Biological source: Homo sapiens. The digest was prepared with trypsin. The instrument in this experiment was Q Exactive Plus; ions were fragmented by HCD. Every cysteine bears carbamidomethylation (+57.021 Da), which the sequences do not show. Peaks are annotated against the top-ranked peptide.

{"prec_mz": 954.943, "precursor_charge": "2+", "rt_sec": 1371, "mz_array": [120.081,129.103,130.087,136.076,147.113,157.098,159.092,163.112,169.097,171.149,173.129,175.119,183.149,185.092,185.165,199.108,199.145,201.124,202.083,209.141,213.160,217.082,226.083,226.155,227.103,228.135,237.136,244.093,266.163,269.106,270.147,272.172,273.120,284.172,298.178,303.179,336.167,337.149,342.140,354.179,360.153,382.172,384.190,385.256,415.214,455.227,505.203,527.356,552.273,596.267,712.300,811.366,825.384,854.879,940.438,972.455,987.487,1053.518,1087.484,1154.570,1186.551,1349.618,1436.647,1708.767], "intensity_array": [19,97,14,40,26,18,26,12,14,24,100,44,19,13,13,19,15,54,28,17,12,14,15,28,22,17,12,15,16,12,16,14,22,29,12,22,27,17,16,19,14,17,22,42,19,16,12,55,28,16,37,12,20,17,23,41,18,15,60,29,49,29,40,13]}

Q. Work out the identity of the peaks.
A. 147.113: y1; 284.172: y2; 415.214: y3; 552.273: y4; 712.300: y5; 825.384: y6; 972.455: y7; 1087.484: y8; 1186.551: y9; 1349.618: y10; 1436.647: y11; 811.366: y14^2+; 1708.767: y15; 854.879: y15^2+; 201.124: b2; 129.103: y1-H2O; 130.087: y1-NH3; 266.163: y2-H2O; 270.147: b3-H2O; 384.190: b5-H2O; 455.227: b6-H2O; 173.129: a2; 202.083: int. SGG; 269.106: int. HM; 273.120: int. SGGA; 120.081: immonium F; 136.076: immonium Y

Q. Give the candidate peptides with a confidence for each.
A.
1) SLSGGASYVDFLCHMHK - 99%

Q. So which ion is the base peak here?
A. It is a2 at m/z 173.129: the first 2 residues (SL), charge 1+, minus CO.